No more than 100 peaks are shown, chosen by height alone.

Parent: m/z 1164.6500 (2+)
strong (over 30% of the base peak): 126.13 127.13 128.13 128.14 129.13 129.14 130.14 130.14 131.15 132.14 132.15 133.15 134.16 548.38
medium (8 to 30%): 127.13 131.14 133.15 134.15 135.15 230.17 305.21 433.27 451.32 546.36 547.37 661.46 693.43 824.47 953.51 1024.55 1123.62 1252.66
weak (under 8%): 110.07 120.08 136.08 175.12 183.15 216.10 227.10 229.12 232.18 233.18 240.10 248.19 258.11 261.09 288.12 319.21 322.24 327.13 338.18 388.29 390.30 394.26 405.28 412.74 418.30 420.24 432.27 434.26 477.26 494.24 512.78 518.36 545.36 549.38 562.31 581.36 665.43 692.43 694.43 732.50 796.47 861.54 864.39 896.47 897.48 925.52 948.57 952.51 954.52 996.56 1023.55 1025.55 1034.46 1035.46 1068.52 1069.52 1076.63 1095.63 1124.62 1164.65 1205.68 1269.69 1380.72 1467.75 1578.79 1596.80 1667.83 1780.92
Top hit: (tmtpro)-QLFMEAVEQSEALPK(tmtpro)
Estimated confidence: 99%
Modified residues: a TMTpro tag on the N-terminus and a TMTpro tag on K15; Theoretical neutral mass: 2327.2692 Da; Mass error: +7.0 ppm; Matched intensity: 89%; Bonds covered: 14 of 14; From protein: Transport and Golgi organization 2 homolog (Tango2, P54797); Taxon: Mus musculus; Order not shown by the fragments: none
Fragment matches:
imm F 120.08
reporter ion 126.13
reporter ion 127.13
reporter ion 127.13
reporter ion 128.13
reporter ion 128.14
reporter ion 129.13
reporter ion 129.14
reporter ion 130.14
reporter ion 130.14
reporter ion 131.14
reporter ion 131.15
reporter ion 132.14
reporter ion 132.15
reporter ion 133.15
reporter ion 133.15
reporter ion 134.15
reporter ion 134.16
reporter ion 135.15
int. QS 216.10
int. VE 229.12
int. EQ-H2O 240.10
int. EQ 258.11
int. ME 261.09
int. SEA 288.12
whole tag 305.21
a1 405.28
b1 433.27
y1 451.32
a2 518.36
b2 546.36
y2 548.38
y2 M+1 549.38
y3 661.46
a3 665.43
b3 693.43
b3 M+1 694.43
y4 732.50
a4 796.47
b4 824.47
y5 861.54
a5 925.52
y6 948.57
b5 953.51
b5 M+1 954.52
a6 996.56
b6 1024.55
b6 M+1 1025.55
y7 1076.63
a7 1095.63
b7 1123.62
b7 M+1 1124.62
p^2 1164.65
y8 1205.68
b8 1252.66
b9 1380.72
b10 1467.75
b11-H2O 1578.79
b11 1596.80
b12 1667.83
b13 1780.92

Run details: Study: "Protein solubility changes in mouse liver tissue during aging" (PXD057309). Organism of origin: Mus musculus. Recorded for this sample: run type: fraction series; material: liver; fraction: 48. Protein cleavage by trypsin. Mass spectrometer Orbitrap Exploris 480, fragmentation HCD.